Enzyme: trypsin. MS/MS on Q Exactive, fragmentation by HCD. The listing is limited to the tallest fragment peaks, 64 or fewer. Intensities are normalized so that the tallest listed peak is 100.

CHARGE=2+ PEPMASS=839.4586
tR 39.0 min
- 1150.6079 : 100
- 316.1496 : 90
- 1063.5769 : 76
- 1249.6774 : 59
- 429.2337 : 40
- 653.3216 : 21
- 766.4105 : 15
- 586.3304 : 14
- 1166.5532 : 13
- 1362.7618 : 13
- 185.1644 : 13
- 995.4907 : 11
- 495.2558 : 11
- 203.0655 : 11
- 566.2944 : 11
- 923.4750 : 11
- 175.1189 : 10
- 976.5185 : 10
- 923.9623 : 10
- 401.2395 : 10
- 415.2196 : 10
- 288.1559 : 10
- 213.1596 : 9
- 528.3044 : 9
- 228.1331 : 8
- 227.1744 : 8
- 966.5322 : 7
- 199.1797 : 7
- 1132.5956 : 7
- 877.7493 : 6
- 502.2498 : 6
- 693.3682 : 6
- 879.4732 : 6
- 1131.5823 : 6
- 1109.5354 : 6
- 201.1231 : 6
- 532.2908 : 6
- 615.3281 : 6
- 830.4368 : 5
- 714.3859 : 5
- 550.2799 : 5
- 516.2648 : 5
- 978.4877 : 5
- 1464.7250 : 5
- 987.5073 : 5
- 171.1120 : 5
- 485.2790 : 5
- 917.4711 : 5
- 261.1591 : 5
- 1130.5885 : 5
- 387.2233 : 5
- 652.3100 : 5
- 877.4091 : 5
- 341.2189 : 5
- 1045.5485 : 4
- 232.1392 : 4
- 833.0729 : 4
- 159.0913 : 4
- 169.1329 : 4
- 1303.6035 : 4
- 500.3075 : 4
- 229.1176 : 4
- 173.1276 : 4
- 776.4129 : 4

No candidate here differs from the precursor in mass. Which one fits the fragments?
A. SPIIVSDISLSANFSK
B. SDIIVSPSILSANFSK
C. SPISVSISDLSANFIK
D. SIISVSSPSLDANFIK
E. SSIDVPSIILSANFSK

B: SDIIVSPSILSANFSK.

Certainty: 99%
Annotation: 1150.61 [y11] | 316.15 [b3] | 1063.58 [y10] | 1249.68 [y12] | 429.23 [b4] | 653.32 [y6] | 766.41 [y7] | 1362.76 [y13] | 185.16 [int. IV-CO] | 495.26 [y4] | 203.07 [b2] | 566.29 [y5] | 401.24 [a4] | 288.16 [a3] | 213.16 [int. IV] | 528.30 [b5] | 227.17 [int. II] | 966.53 [y9] | 199.18 [int. II-CO] | 1132.60 [y11-H2O] | 201.12 [int. SI] | 532.29 [y10^2] | 615.33 [b6] | 830.44 [precursor-H2O^2] | 500.31 [a5] | 229.12 [int. DI] | 173.13 [int. SI-CO]